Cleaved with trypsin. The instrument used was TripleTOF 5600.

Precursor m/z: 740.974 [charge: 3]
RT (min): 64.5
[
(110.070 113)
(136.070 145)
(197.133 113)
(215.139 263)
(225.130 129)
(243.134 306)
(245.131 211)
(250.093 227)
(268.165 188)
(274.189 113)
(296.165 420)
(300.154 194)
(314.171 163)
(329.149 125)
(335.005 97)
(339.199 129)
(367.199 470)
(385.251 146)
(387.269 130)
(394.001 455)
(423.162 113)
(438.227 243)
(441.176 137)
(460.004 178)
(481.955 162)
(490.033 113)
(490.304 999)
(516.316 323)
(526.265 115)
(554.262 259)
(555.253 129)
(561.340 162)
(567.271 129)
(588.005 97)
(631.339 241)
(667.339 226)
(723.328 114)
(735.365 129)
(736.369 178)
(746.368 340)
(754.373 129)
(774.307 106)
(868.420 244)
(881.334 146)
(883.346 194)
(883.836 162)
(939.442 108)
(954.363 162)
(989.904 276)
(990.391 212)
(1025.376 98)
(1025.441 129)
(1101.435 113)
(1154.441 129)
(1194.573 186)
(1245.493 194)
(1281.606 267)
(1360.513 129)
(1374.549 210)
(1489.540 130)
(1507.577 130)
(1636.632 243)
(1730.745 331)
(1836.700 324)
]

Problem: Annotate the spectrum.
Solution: 367.199 is b4-H2O+ | 296.165 is b3-H2O+ | 746.368 is y6+ | 1836.700 is y13+ | 516.316 is y4+ | 243.134 is b2+ | 989.904 is y15++ | 215.139 is a2+ | 438.227 is b5-H2O+ | 1636.632 is y11+ | 631.339 is y5+ | 1374.549 is y9+ | 883.346 is y12++ | 314.171 is b3+ | 954.363 is y14++ | 387.269 is y3+ | 1489.540 is y10+ | 567.271 is b6-H2O+ | 1154.441 is y7+ | 274.189 is y2+

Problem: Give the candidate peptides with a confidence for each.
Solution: ELAAAEFDGYC[+305.0682]DDELVR
ID confidence: very likely

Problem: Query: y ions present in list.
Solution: y2, y3, y4, y5, y6, y7, y9, y10, y11, y12, y13, y14 and y15.